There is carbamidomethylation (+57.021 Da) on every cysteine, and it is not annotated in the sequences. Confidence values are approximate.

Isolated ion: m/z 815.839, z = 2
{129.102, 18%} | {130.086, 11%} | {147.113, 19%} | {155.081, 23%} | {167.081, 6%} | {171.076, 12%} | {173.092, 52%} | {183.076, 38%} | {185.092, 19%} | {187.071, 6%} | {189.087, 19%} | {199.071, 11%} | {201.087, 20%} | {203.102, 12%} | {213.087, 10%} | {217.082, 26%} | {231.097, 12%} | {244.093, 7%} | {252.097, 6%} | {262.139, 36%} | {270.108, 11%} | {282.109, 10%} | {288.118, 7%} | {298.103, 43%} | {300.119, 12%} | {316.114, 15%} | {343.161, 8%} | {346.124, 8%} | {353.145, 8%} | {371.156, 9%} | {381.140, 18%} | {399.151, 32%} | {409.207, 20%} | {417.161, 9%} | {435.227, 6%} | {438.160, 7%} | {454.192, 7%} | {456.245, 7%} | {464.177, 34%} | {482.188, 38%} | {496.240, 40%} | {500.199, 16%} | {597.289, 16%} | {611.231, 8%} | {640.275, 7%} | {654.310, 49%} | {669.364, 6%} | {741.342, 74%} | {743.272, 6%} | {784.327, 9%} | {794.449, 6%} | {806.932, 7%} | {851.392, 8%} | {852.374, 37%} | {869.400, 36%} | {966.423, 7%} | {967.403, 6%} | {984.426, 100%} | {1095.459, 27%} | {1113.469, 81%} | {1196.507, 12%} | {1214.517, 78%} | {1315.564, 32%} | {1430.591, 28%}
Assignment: EADTTEDQSGTSFDK
Probability: 0.99
Alternatives: -
Modified residues: none
Elemental formula: C65H99N17O32
Theoretical neutral mass: 1629.6642 Da
Share of listed intensity explained: 81%
Cleavages seen: 13 of 14
Peptide ends: one end was not made by the enzyme
Order not shown by the fragments: E1-A2
Fragment matches:
y1-18	129.102
y1-17	130.086
y1	147.113
int TS-18	171.076
a2	173.092
b2-18	183.076
int TT-18	185.092
int AD	187.071
int TS	189.087
int DT-18	199.071
b2	201.087
int TT	203.102
int TE-18	213.087
int DT	217.082
int TE	231.097
int DQ	244.093
y2	262.139
a3	288.118
b3-18	298.103
b3	316.114
int TED	346.124
b4-18	399.151
y3	409.207
b4	417.161
y4	496.240
b5-18	500.199
y5	597.289
y6	654.310
y7	741.342
y8-18	851.392
y8-17	852.374
y8	869.400
y9-18	966.423
y9-17	967.403
y9	984.426
y10-18	1095.459
y10	1113.469
y11-18	1196.507
y11	1214.517
y12	1315.564
y13	1430.591

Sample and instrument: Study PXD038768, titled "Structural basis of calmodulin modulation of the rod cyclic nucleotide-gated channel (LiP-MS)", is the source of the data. The specimen is from Bos taurus. Sample conditions: material: rod outer segment membranes. Digestion enzyme: trypsin. Fragmentation was carried out by HCD, with Orbitrap Exploris 480 as the instrument.